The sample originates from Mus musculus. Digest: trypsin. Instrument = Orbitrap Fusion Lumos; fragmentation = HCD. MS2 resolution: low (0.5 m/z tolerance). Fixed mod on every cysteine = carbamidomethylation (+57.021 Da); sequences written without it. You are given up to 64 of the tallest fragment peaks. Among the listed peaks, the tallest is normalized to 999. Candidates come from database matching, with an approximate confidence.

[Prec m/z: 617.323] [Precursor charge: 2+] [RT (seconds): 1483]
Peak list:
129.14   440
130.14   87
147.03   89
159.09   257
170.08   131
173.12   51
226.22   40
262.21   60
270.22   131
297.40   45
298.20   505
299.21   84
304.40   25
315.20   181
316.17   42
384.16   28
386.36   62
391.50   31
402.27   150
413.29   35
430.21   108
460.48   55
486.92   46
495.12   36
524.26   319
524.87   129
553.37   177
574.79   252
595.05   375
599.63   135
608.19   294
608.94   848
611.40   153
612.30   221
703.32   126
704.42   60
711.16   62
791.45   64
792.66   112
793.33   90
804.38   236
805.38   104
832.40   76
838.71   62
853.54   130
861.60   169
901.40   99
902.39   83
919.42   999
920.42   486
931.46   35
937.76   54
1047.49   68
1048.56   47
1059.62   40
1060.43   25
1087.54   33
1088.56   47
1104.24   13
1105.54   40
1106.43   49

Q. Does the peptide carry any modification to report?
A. No, none to report.

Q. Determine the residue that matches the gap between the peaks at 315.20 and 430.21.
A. The difference is 115.01, which corresponds to aspartate (D), residue mass 115.03.

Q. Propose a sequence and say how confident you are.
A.
* WKDTWDRVK, secure

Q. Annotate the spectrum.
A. y1 = 147.03 | y3 = 402.27 | y5 = 703.32 | y6 = 804.38 | y7 = 919.42 | y8 = 1047.49 | y8(2+) = 524.26 | b2 = 315.20 | b3 = 430.21 | b6 = 832.40 | b8 = 1087.54 | y1-H2O = 129.14 | y3-H2O = 384.16 | y7-H2O = 901.40 | b2-NH3 = 298.20 | b3-NH3 = 413.29 | precursor-H2O(2+) = 608.19 | y5 isotope = 704.42 | y6 isotope = 805.38 | y7 isotope = 920.42 | y8 isotope = 1048.56

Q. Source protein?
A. Myotubularin-related protein 5 (Sbf1, Q6ZPE2), residues 1671 to 1679.

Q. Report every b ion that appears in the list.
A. b2, b3, b6 and b8.

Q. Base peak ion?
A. m/z 919.42 is due to y7, that is, the last 7 residues (DTWDRVK), charge 1+.

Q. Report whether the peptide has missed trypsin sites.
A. Yes; the enzyme missed 2, after K2 and R7.